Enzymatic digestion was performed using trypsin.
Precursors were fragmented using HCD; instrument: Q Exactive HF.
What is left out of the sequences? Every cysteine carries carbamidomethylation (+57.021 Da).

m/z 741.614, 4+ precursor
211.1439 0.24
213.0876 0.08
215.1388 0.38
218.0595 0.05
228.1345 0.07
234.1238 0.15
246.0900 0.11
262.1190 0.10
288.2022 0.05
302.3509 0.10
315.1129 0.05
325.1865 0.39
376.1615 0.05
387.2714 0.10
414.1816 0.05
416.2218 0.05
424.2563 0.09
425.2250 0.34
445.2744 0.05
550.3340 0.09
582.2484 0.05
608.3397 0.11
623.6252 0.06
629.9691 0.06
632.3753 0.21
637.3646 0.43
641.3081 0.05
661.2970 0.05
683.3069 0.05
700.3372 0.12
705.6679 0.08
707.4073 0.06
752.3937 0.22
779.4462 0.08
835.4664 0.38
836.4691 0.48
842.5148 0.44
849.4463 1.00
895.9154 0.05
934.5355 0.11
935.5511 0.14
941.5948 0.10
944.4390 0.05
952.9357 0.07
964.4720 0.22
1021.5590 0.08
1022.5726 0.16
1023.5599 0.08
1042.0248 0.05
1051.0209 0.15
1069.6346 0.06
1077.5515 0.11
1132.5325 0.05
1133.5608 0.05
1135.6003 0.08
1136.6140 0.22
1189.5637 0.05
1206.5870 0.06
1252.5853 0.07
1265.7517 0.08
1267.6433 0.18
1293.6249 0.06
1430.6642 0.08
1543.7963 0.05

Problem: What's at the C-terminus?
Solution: Arginine (R).

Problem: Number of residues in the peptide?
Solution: Peptide length = 25 residues.

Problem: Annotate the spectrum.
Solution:
y2 +LR 288.2022
y3 +V 387.2714
y4 +Y 550.3340
y5 +S 637.3646
y6 +D 752.3937
y7 +P 849.4463
y7^2 425.2250
y8 +D 964.4720
y9 +L 1077.5515
y10 +E 1206.5870
y11 +S 1293.6249
y12 +H 1430.6642
y18^2 1051.0209
y19^2 +Y 1132.5325
y20^2 +N 1189.5637
b2 +PI 211.1439
b3 +N 325.1865
b6 +FNN 700.3372
b11^2 661.2970
b18^3 705.6679
y7-H2O^2 416.2218
y18-H2O^2 1042.0248
b6-NH3 683.3069
internal DP 213.0876
internal IN 228.1345
internal NF-CO 234.1238
internal NF 262.1190
internal NFN 376.1615

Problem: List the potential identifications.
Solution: PINFNNYGTYHVLHSELDPDSYVLR, 0.99
Another precursor seems to contribute: TLMNSVGAVYNALK (2+), giving b2 215.1388, y4 445.2744, y5 608.3397, y6 707.4073, y8 835.4664, y9 934.5355, y10 1021.5590, y11 1135.6003